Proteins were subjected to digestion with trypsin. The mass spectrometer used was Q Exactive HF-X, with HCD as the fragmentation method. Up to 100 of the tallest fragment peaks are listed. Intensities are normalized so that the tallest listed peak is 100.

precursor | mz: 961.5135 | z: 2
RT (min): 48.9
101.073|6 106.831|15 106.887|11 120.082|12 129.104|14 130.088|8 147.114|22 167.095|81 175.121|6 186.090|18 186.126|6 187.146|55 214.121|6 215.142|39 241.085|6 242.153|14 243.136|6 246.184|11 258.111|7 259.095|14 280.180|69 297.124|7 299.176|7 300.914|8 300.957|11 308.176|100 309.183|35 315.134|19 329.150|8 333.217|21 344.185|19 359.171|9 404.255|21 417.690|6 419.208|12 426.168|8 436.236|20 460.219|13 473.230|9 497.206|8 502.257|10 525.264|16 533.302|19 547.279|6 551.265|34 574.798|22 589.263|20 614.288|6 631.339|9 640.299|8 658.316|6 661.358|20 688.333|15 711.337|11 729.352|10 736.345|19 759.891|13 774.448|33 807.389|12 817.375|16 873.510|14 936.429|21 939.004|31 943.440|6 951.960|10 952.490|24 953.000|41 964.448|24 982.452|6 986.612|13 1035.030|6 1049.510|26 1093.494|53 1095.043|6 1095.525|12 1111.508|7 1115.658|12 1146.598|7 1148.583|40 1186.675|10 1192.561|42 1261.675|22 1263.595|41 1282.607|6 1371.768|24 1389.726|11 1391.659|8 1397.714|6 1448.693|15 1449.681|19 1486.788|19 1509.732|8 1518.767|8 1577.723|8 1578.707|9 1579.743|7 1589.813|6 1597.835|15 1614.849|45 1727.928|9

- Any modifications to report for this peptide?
  Yes. Present: carbamidomethylation on H1.

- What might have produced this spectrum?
  H(cam)LQDGQAELVLQEASVK
How sure: probable, 85%

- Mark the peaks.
  101.073 -> immonium Q, 129.104 -> y1-H2O+, 130.088 -> y1-NH3+, 147.114 -> y1+, 167.095 -> a1+, 186.090 -> GQ internal, 215.142 -> EL-CO internal, 242.153 -> LQ internal, 243.136 -> EL internal, 246.184 -> y2+, 258.111 -> QE internal, 280.180 -> a2+, 308.176 -> b2+, 329.150 -> QAE internal, 333.217 -> y3+, 404.255 -> y4+, 419.208 -> b3-NH3+, 436.236 -> b3+, 525.264 -> b9++, 533.302 -> y5+, 551.265 -> b4+, 574.798 -> b10++, 631.339 -> b11++, 661.358 -> y6+, 736.345 -> b6+, 759.891 -> b13++, 774.448 -> y7+, 807.389 -> b7+, 873.510 -> y8+, 936.429 -> b8+, 953.000 -> parent-NH3++, 986.612 -> y9+, 1049.510 -> b9+, 1115.658 -> y10+, 1148.583 -> b10+, 1186.675 -> y11+, 1261.675 -> b11+, 1371.768 -> y13+, 1389.726 -> b12+, 1486.788 -> y14+, 1518.767 -> b13+, 1589.813 -> b14+, 1597.835 -> y15-NH3+, 1614.849 -> y15+, 1727.928 -> y16+